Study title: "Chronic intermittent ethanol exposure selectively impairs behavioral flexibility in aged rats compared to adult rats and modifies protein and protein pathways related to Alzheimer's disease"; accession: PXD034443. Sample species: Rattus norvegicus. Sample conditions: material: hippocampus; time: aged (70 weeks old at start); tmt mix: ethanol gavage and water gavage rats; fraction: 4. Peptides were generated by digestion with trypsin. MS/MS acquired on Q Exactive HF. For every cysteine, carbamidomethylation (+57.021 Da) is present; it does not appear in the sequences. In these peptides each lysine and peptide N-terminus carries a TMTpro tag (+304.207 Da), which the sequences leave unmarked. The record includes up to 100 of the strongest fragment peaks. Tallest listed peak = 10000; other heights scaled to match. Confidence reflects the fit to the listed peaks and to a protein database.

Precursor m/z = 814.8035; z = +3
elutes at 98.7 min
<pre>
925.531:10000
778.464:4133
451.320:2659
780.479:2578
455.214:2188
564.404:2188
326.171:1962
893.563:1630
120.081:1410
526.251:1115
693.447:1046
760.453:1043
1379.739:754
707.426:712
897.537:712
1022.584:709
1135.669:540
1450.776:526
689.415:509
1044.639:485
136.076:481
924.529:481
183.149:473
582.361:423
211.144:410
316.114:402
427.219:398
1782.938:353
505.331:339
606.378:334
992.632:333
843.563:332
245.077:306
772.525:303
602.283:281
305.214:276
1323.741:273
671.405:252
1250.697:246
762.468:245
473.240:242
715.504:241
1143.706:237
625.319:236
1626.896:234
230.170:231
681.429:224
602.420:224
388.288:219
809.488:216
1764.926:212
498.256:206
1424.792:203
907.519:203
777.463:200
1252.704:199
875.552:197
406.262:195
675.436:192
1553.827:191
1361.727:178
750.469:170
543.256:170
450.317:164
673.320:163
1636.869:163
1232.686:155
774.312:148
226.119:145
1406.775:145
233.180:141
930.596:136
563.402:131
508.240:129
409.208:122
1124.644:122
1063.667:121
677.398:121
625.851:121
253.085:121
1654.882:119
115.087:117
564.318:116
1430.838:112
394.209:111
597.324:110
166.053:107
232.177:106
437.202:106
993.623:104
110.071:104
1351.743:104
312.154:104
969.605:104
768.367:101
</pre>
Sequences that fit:
  TVTTAFPLDEAVLSELK, 99%
Mods: only the fixed ones; Formula: C99[13C]14H186N20[15N]4O34; Intensity explained: 79%; Backbone bonds with an ion: 16 of 16; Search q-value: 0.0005; Precursor neutral mass: 2441.389 Da; Specificity: one end was not made by the enzyme; Stretches of unproven order: none
Assignments:
120.081 immonium F
183.149 int(PL-CO)
211.144 int(PL)
245.077 int(DE)
305.214 intact tag
316.114 int(DEA)
326.171 int(PLD)
406.262 b(1)
451.320 y(1)
455.214 int(PLDE)
473.240 int(FPLD)
505.331 b(2)
526.251 int(PLDEA)
564.404 y(2)
606.378 b(3)
625.319 int(PLDEAV)
675.436 y(3)-H2O
689.415 b(4)-H2O
693.447 y(3)
707.426 b(4)
750.469 a(5)
760.453 b(5)-H2O
762.468 y(4)-H2O
778.464 b(5)
780.479 y(4)
875.552 y(5)-H2O
893.563 y(5)
897.537 a(6)
907.519 b(6)-H2O
925.531 b(6)
992.632 y(6)
1022.584 b(7)
1063.667 y(7)
1135.669 b(8)
1232.686 b(9)-H2O
1250.697 b(9)
1351.743 a(10)
1361.727 b(10)-H2O
1379.739 b(10)
1450.776 b(11)